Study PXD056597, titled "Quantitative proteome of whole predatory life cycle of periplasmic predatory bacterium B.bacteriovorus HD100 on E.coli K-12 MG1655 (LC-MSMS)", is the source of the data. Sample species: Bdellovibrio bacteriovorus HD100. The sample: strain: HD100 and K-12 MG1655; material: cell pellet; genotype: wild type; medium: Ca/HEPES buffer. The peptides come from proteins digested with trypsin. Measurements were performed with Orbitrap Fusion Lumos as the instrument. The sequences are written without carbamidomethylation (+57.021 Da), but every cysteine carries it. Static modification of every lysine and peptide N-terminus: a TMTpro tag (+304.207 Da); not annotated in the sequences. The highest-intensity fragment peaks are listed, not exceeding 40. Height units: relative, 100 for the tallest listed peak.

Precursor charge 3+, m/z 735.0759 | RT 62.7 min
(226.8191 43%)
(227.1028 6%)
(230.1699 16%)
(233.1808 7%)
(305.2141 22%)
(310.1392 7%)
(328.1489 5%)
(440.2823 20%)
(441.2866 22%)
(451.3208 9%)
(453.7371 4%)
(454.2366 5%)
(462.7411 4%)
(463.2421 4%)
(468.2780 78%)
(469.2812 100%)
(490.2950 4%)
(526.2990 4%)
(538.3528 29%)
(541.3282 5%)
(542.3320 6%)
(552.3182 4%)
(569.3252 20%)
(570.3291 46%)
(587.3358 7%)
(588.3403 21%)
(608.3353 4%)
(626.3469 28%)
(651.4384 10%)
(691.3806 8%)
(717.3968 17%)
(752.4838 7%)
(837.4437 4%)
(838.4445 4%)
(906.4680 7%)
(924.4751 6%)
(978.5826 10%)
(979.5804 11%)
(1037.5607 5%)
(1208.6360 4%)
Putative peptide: AYSPNSLSTPETLSK (near certain, 98%)
Molecular formula: C85[13C]14H161N19[15N]4O32
Theoretical neutral mass: 2202.2029 Da
Mass error: +1.3 ppm
Explained intensity: 24%
Protein: Lipoprotein (Bd0415, Q6MQP5)
Protein positions: 318-332
Stretches of unproven order: A1-S3, P4-N5, S8-T9, P10-E11
Fragment assignments:
| m/z | ion |
|---|---|
| 451.3208 | y1 +K |
| 538.3528 | y2 +S |
| 651.4384 | y3 +L |
| 752.4838 | y4 +T |
| 978.5826 | y6 +PE |
| 626.3469 | b3 +AYS |
| 837.4437 | b5 +PN |
| 924.4751 | b6 +S |
| 1037.5607 | b7 +L |
| 608.3353 | b3-H2O |
| 906.4680 | b6-H2O |
| 305.2141 | cleaved tag |
| 979.5804 | y6 M+1 |